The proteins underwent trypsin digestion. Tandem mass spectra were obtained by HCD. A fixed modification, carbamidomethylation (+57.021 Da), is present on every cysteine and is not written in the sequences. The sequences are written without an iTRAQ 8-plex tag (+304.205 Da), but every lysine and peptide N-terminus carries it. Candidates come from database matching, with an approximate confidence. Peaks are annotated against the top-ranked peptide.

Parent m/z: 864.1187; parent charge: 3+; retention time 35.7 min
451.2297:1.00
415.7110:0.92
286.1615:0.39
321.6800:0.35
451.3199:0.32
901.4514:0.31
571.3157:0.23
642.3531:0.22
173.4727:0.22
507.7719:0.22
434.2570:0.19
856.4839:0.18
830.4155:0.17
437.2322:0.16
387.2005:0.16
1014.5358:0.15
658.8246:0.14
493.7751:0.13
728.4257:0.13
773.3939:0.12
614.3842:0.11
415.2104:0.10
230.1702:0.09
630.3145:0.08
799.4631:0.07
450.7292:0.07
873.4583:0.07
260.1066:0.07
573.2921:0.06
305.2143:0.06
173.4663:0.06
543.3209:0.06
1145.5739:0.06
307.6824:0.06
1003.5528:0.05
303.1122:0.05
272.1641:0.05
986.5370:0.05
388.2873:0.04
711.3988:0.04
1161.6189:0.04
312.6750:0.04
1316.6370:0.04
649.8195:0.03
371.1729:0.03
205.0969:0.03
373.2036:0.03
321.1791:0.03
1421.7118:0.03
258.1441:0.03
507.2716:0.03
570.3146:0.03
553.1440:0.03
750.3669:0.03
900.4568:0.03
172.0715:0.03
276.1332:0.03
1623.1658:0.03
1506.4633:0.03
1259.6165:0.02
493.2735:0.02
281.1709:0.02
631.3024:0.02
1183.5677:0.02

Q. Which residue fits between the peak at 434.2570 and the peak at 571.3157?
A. Measured gap 137.0587 versus residue mass 137.0589: a match to histidine (H).

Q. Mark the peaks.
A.
y1: 451.3199
y2: 614.3842
y3: 728.4257
y4: 799.4631
y5: 856.4839
y6: 1003.5528
y8: 1161.6189
b1: 434.2570
b2: 571.3157
b2++: 286.1615
b3: 642.3531
b3++: 321.6800
b4: 773.3939
b4++: 387.2005
b5: 830.4155
b5++: 415.7110
b6: 901.4514
b6++: 451.2297
b7: 1014.5358
b7++: 507.7719
b8: 1145.5739
b8++: 573.2921
b9: 1259.6165
b9++: 630.3145
b10: 1316.6370
b10++: 658.8246
y3-NH3: 711.3988
b3-H2O++: 312.6750
b10-H2O++: 649.8195
b12-NH3++: 750.3669
a2: 543.3209
a6: 873.4583
a7: 986.5370
internal-NG: 172.0715
internal-FG: 205.0969
internal-GIS: 258.1441
internal-AMG: 260.1066
internal-ISA: 272.1641
internal-AFG: 276.1332
internal-MNG: 303.1122
whole tag: 305.2143

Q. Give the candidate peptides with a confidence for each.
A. EHAMGAIMNGISAFGANYK
Probability: 99%

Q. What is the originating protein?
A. Transketolase 1 (TKL1, P23254), residues 418 to 436.